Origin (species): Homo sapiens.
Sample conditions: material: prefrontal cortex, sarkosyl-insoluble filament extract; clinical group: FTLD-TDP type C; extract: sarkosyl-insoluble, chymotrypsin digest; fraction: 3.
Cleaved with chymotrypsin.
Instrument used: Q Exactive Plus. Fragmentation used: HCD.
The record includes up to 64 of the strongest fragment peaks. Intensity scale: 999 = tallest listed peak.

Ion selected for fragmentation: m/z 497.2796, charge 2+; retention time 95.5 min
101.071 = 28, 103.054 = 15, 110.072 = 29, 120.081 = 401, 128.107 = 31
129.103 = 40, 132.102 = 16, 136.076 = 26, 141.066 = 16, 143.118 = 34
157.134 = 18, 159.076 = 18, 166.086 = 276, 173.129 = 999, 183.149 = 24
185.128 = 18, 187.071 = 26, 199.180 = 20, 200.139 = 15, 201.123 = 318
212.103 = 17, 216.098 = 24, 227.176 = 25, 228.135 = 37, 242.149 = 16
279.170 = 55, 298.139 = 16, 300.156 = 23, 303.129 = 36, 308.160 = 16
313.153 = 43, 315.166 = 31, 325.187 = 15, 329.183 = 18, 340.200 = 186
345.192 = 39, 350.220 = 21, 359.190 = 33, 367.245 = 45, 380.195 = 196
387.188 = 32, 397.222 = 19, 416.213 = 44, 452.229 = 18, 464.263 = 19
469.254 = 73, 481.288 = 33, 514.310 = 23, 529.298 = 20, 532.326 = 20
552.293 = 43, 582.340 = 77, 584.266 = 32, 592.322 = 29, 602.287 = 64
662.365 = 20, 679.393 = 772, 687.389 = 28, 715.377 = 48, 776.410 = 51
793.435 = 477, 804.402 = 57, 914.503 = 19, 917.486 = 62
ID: SLNPIRFF - near certain, 99%
Elemental formula: C48H72N12O11
Monoisotopic mass: 992.5444 Da
Precursor mass error: +0.3 ppm
Taxon: Homo sapiens
Precursor neutral mass: 992.545 Da
Residues the ladder does not order: S1-L2
Peak identities: 173.13 a2 | 679.39 y5 | 793.44 y6 | 120.08 immonium F | 201.12 b2 | 166.09 y1 | 340.20 y5++ | 582.34 y4 | 469.25 y3 | 776.41 y6-NH3 | 367.25 int. PIR | 313.15 y2 | 228.14 int. LN | 481.29 int. NPIR | 315.17 b3 | 514.31 int. PIRF | 662.37 y5-NH3 | 397.22 y6++ | 452.23 y3-NH3 | 212.10 int. NP | 298.14 b3-NH3 | 325.19 int. LNP | 200.14 int. LN-CO